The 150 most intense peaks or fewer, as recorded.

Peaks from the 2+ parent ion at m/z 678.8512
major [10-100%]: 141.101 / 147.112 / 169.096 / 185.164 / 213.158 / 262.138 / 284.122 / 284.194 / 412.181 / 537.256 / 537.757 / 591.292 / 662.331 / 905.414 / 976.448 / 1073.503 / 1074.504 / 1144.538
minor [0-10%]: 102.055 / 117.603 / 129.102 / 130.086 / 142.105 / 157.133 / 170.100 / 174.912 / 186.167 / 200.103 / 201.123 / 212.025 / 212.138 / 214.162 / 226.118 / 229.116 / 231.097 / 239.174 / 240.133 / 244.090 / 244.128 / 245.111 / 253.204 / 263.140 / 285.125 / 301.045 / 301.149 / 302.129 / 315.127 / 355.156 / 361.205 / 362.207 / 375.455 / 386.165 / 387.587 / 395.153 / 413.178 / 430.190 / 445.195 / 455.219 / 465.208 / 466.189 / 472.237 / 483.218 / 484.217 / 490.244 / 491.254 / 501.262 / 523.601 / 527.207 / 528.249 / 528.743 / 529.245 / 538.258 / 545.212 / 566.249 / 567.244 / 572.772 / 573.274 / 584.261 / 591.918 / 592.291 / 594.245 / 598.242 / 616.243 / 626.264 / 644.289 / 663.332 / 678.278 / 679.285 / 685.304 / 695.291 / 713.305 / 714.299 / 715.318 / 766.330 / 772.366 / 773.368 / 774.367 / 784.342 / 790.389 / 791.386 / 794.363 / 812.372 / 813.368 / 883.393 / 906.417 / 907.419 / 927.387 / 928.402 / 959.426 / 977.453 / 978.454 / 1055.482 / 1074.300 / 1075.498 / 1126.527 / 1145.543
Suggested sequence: VLAPADQATEVDK
Est. probability: 99%
Modified residues: none | Chemical formula: C58H97N15O22 | Precursor mass error: -4.0 ppm | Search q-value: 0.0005 | Source protein: Inosine-5'-monophosphate dehydrogenase (guaB, A0A0K2G9X3) | Location: 74-86 | Species: Nitrospira moscoviensis | Neutral mass: 1355.688 Da | Residues the ladder does not order: V1-L2
Peak identities: 213.158 b2; 185.164 a2; 537.256 y10^2+; 169.096 int AP; 141.101 int AP-CO; 1073.503 y10; 976.448 y9; 537.757 y10^2+ M+1; 905.414 y8; 284.122 int PAD; 1074.504 y10 M+1; 262.138 y2; 662.331 y6; 147.112 y1; 591.292 y5; 412.181 int PADQ; 1144.538 y11; 284.194 b3; 214.162 b2 M+1; 977.453 y9 M+1; 790.389 y7; 483.218 int PADQA; 361.205 y3; 186.167 a2 M+1; 129.102 y1-H2O; 906.417 y8 M+1; 773.368 y7-NH3; 490.244 y4; 538.258 y10^2+ M+2; 1145.543 y11 M+1; 130.086 y1-NH3; 301.149 int QAT; 572.772 y11^2+; 663.332 y6 M+1; 1075.498 y10 M+2; 573.274 y11^2+ M+1; 315.127 int ADQ; 240.133 int APA; 592.291 y5 M+1; 528.743 y10-NH3^2+; 584.261 int PADQAT; 528.249 y10-H2O^2+; 355.156 int APAD; 231.097 int TE; 791.386 y7 M+1; 1055.482 y10-H2O; 229.116 int EV; 244.128 y2-H2O; 244.090 int DQ; 386.165 int ADQA; 263.140 y2 M+1; 774.367 y7-NH3 M+1; 430.190 int QATE; 472.237 y4-H2O; 484.217 int PADQA M+1; 170.100 int AP M+1; 529.245 y10-NH3^2+ M+1; 959.426 y9-NH3; 907.419 y8 M+2; 245.111 y2-NH3; 978.454 y9 M+2; 1126.527 y11-H2O; 142.105 int AP-CO M+1; 362.207 y3 M+1; 102.055 imm(E); 285.125 int PAD M+1; 201.123 int EV-CO; 200.103 int QA

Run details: Sample from Nitrospira moscoviensis. Experimental condition: run type: fraction series; strain: M-1; genome: NZ_CP011801.1; material: cells; medium: NOB mineral salts medium with nitrite; setting: membrane bioreactor, steady state; extract: soluble protein fraction, high pH reversed-phase fractionated; fraction: high pH fraction 1. The sample was digested using trypsin. Instrument of acquisition: Q Exactive.